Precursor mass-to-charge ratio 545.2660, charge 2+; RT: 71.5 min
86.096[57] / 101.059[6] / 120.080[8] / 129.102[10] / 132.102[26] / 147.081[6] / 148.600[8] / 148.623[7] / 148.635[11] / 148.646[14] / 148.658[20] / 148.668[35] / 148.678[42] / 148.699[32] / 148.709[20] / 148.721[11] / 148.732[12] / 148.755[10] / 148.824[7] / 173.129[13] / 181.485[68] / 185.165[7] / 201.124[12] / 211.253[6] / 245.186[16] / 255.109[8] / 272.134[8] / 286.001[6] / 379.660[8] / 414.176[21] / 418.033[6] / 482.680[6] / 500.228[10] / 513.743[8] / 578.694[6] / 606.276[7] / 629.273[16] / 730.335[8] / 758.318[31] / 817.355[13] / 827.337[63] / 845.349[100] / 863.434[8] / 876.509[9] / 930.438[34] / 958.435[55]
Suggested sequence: DRPMEESLL (firm, 99%)
PTMs: none
Formula: C45H76N12O17S
Precursor mass error: +0.2 ppm
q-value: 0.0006
Peptide ends: one end was not made by the enzyme
Peak labels: imm(L/I) (86.096); y1 (132.102); internal SL-CO (173.129); internal SL (201.124); y2 (245.186); b2-NH3 (255.109); b2 (272.134); b6 2+ (379.660); b7-H2O 2+ (414.176); b4 (500.228); b5 (629.273); b6 (758.318); a7 (817.355); b7-H2O (827.337); b7 (845.349); a8 (930.438); b8 (958.435)

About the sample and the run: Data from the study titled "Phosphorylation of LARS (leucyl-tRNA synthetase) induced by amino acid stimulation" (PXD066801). Sample source (organism): Homo sapiens. The study asks which post-translational modifications leucyl-tRNA synthetase (LARS) acquires when cells are stimulated with amino acids, linked to its lysosomal, mTORC1-activating role. FLAG-tagged LARS expressed in HEK293T cells was affinity-purified after 24 h amino acid starvation or after 1 h amino acid restimulation, and the LARS gel band was analysed for phosphorylation. Experimental condition: strain: HEK293T; material: cells; genotype: overexpression of FLAG-tagged LARS; extract: anti-FLAG affinity purification, in-gel digest of LARS band. The digest was prepared with trypsin. Acquired on Orbitrap Eclipse.